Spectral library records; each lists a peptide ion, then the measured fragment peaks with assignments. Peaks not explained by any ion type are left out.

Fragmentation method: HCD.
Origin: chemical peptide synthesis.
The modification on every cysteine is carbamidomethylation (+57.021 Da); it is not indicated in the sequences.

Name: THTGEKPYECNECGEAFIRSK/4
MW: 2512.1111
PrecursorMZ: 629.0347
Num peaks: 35
102.055 25 immonium E
120.081 38 immonium F
129.102 67 y1-H2O
133.043 40 immonium C(cam)
187.071 40 int(GE)
239.114 277 b2
325.703 60 y5 2+
340.161 25 b3
361.221 83 y6 2+
390.246 32 y3
482.870 36 b12 3+
503.330 101 y4
534.270 53 y9 2+
603.773 83 y20 4+
604.023 130 y20 4+ isotope
604.273 84 y20 4+ 2nd isotope
624.532 695 p-H2O 4+
624.782 999 p-NH3 4+
650.397 163 y5
650.770 30 b11-NH3 2+
659.280 54 b11 2+
663.303 35 y16 3+
714.796 40 b12-H2O 2+
721.433 179 y6
723.799 106 b12 2+
725.322 92 y18 3+
759.008 401 y19 3+
803.815 37 b13 2+
832.326 72 b14 2+
850.476 34 y7
887.844 29 b15-H2O 2+
896.846 103 b15 2+
907.501 74 y8
930.406 88 y15 2+
932.368 40 b16 2+
How sure: almost certain, 99%